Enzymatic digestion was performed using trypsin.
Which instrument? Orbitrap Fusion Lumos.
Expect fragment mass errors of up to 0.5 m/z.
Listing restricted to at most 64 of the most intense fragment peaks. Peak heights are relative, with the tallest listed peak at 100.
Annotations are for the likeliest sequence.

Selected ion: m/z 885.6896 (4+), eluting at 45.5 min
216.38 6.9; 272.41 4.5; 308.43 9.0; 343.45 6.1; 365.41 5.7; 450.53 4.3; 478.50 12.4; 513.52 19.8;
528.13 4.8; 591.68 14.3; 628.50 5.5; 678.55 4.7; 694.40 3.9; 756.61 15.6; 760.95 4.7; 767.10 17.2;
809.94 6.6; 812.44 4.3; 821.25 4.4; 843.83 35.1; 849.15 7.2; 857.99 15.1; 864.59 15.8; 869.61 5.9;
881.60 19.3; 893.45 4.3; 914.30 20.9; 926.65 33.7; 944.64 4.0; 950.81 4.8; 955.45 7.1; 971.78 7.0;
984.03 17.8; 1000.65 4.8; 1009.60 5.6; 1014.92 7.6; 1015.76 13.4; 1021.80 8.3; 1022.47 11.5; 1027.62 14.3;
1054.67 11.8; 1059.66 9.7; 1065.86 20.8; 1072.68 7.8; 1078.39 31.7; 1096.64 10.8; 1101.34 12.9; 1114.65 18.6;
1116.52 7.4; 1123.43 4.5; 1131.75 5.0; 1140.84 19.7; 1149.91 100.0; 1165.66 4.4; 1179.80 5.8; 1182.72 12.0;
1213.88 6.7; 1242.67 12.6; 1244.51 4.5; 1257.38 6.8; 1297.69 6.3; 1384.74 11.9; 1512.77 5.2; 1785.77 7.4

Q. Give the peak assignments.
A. 272.41 -> y2, 308.43 -> b3, 343.45 -> y3, 365.41 -> b4, 478.50 -> b5, 513.52 -> y5, 528.13 -> y10^2, 628.50 -> y6, 678.55 -> b7, 756.61 -> y7 or b15^2, 767.10 -> y22^3, 821.25 -> y15^2, 864.59 -> b9, 869.61 -> y8, 881.60 -> prec-18^4, 914.30 -> y17^2, 926.65 -> y9, 950.81 -> b19^2, 984.03 -> y28^3, 1009.60 -> b10-18, 1021.80 -> y29^3, 1027.62 -> b10, 1054.67 -> y10, 1059.66 -> y30^3, 1065.86 -> y20^2, 1078.39 -> y31^3 or b21^2, 1096.64 -> b11-18, 1101.34 -> y21^2, 1114.65 -> b11, 1140.84 -> y22-18^2, 1149.91 -> y22^2, 1165.66 -> y11-17, 1179.80 -> b23^2, 1182.72 -> y11, 1213.88 -> y23^2, 1242.67 -> b12, 1257.38 -> y24^2, 1297.69 -> y12, 1384.74 -> y13, 1512.77 -> y14

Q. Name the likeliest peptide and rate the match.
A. LGHGLLSGEYSKPATSDGEQQSDQKGIQDGIAPR
Probability: 99%

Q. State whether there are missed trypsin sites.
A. Yes, 1: after K25.

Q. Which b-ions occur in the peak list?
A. b3, b4, b5, b7, b9, b10, b11, b12, b19 and b23.